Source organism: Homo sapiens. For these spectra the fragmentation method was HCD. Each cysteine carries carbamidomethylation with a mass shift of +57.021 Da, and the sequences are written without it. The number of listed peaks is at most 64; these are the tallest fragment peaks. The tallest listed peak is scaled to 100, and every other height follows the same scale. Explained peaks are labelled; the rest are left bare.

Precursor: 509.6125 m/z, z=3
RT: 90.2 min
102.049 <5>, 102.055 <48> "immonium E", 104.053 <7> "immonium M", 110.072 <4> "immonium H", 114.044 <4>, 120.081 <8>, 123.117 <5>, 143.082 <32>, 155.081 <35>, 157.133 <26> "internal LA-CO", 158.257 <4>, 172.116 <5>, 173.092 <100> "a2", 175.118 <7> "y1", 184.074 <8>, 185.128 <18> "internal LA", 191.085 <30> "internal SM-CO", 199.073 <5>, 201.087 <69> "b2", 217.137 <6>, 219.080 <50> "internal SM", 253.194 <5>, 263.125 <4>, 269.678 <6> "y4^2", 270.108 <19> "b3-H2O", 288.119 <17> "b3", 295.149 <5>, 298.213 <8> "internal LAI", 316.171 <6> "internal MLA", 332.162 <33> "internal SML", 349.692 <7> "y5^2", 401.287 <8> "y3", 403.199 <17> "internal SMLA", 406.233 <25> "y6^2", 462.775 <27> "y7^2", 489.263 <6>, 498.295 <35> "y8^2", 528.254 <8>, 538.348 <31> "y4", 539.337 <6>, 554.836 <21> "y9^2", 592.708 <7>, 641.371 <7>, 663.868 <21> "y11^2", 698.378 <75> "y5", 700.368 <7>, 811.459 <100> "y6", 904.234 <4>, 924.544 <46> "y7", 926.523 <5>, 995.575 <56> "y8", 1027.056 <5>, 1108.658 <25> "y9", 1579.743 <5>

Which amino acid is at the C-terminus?
R (arginine).

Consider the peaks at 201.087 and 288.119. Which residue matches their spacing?
The spacing of 87.032 matches serine (S), whose residue mass is 87.032.

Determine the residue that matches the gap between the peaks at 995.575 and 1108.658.
Gap: 113.083 | Match: leucine or isoleucine (L/I) | Residue mass: 113.084

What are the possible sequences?
1) AESMLAILCHILR: 99%

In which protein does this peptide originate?
E3 ubiquitin-protein ligase HUWE1 (HUWE1, Q7Z6Z7), residues 1270 to 1282.

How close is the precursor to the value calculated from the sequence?
Calc. m/z 509.6109, error +3.1 ppm.